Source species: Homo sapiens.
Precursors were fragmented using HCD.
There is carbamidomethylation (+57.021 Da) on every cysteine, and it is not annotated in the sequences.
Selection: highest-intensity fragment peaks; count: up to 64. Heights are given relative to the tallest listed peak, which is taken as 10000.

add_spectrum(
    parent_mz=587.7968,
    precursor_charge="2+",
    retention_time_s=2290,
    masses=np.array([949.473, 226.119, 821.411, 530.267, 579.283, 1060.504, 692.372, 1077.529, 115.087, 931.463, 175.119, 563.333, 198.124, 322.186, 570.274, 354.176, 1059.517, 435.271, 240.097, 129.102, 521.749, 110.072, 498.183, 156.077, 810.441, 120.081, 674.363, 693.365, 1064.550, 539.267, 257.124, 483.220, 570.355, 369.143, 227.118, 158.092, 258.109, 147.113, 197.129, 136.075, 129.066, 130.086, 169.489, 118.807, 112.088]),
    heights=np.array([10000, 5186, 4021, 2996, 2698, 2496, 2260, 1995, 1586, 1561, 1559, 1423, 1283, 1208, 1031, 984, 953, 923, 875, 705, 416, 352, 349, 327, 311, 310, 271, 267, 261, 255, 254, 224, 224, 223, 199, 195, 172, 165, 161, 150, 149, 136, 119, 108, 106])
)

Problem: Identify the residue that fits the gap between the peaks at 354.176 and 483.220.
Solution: Gap: 129.044 | Match: glutamate (E) | Residue mass: 129.043

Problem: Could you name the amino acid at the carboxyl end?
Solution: R, that is, arginine.

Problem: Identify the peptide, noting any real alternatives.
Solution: {"PQQEQ[Deamidated]QLFR": "95%"}

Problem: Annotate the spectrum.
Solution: 112.088 imm(R-NH3), 120.081 imm(F), 158.092 y1-NH3, 175.119 y1, 198.124 a2, 226.119 b2, 240.097 internal QE-H2O, 257.124 internal QQ, 258.109 internal QE, 322.186 y2, 354.176 b3, 435.271 y3, 483.220 b4, 530.267 y8-H2O++, 539.267 y8++, 563.333 y4, 579.283 prec-NH3++, 692.372 y5, 821.411 y6, 931.463 y7-H2O, 949.473 y7, 1059.517 y8-H2O, 1060.504 y8-NH3, 1077.529 y8

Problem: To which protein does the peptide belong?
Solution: GAS2-like protein 1 (GAS2L1, Q99501), residues 511 to 519.

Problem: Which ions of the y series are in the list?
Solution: y1, y2, y3, y4, y5, y6, y7 and y8.